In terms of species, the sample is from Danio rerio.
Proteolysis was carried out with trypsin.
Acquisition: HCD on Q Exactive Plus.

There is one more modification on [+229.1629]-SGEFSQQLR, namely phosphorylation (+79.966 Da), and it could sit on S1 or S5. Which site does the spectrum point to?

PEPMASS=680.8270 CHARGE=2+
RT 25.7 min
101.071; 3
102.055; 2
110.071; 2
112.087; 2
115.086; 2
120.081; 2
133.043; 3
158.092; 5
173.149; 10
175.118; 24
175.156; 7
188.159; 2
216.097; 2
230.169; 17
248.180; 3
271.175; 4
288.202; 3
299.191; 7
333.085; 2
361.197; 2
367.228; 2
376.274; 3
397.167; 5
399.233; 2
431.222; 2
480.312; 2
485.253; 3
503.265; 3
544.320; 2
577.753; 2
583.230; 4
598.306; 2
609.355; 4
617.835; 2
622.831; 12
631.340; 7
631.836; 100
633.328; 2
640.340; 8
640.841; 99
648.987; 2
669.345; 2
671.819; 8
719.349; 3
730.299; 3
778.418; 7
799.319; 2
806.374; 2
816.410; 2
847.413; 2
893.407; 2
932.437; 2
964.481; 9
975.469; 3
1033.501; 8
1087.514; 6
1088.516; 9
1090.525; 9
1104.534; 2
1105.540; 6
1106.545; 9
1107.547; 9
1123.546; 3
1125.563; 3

Placement on S1 fits b1 at 397.167, y6 at 778.418 and y8 at 964.481; placement on S5 does not. The modification resides on S1; written in full, [+229.1629]-S[+79.9663]GEFSQQLR.

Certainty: near certain
Labelled peaks: imm(Q) (101.071), imm(E) (102.055), imm(R-NH3) (112.087), imm(F) (120.081), y1-NH3 (158.092), y1 (175.118), int. SQ (216.097), tag ion (230.169), y2-NH3 (271.175), y2 (288.202), b1 (397.167), y3-NH3 (399.233), b3-H3PO4 (485.253), y4 (544.320), b3 (583.230), prec-H3PO4^2 (631.836), prec-H2O^2 (671.819), b5-H3PO4 (719.349), b4 (730.299), y6 (778.418), b5-H2O (799.319), b6-H3PO4 (847.413), y8 (964.481), b7-H3PO4 (975.469)